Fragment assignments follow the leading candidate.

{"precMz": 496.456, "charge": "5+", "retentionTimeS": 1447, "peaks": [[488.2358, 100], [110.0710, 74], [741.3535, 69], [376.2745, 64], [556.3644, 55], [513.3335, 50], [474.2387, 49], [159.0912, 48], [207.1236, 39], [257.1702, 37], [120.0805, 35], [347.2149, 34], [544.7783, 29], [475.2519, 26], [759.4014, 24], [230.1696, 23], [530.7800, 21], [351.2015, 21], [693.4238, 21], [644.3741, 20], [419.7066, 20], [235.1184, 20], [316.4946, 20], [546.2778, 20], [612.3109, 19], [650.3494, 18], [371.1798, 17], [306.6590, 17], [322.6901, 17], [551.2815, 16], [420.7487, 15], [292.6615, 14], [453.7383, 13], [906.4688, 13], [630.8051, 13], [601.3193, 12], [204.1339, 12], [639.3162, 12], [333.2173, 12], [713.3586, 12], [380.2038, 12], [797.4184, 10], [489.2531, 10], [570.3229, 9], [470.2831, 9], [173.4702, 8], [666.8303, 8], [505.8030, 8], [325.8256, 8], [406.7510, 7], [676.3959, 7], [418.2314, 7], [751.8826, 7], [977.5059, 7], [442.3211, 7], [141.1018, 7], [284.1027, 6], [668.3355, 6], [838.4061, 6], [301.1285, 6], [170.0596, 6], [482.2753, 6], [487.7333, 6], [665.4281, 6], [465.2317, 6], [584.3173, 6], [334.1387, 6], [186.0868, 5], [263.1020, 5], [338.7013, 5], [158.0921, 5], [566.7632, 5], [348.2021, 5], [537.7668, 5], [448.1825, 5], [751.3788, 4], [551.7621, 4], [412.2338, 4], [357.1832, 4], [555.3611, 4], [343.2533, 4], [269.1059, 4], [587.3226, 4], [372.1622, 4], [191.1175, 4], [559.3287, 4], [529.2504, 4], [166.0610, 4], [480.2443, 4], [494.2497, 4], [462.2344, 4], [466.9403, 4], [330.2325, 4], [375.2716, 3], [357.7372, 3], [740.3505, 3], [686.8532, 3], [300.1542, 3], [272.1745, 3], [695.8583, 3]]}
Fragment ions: 110.0710: immonium H, 120.0805: immonium F, 158.0921: internal NA-CO, 159.0912: immonium W, 186.0868: internal NA, 207.1236: internal PH-CO, 230.1696: intact tag, 235.1184: internal PH, 257.1702: y2++, 263.1020: internal FD, 269.1059: internal MH, 301.1285: internal WN, 306.6590: b4++, 322.6901: y3++, 325.8256: b7+++, 334.1387: internal AFD, 348.2021: internal PHL, 371.1798: b5++, 376.2745: y1, 380.2038: y4++, 418.2314: b2, 419.7066: b6++, 448.1825: internal NAFD, 453.7383: y5++, 475.2519: b3, 488.2358: b7++, 489.2531: y6++, 513.3335: y2, 537.7668: y7-NH3++, 544.7783: b8++, 546.2778: y7++, 584.3173: a4, 601.3193: b9++, 612.3109: b4, 630.8051: y8-NH3++, 639.3162: y8++, 644.3741: y3, 686.8532: y9-H2O++, 695.8583: y9++, 713.3586: a5, 741.3535: b5, 751.3788: b11++, 751.8826: b11++ M+1, 759.4014: y4, 838.4061: b6, 906.4688: y5, 977.5059: y6
Peptide call: [+229.1629]-GMGHEPHLLWNAFDMHK[+229.1629] - 99%
Modifications: a TMT 6/10/11-plex tag on the N-terminus and a TMT 6/10/11-plex tag on K17 | Calculated mass: 2477.2502 Da | Share of listed intensity explained: 65% | Observed mass: 2477.244 Da | Stretches of unproven order: G1-M2

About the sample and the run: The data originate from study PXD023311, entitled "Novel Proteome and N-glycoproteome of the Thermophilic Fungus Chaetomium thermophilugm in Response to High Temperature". The sample under study is from Thermochaetoides thermophila. The sample: strain: CGMCC 3.17990; material: mycelium; medium: CCM medium; time: 3 days growth; temperature: 30, 50 and 55 °C mixed in one TMT set; fraction: 13. The peptides result from digestion with trypsin. MS2 spectra: HCD, acquired on Q Exactive Plus.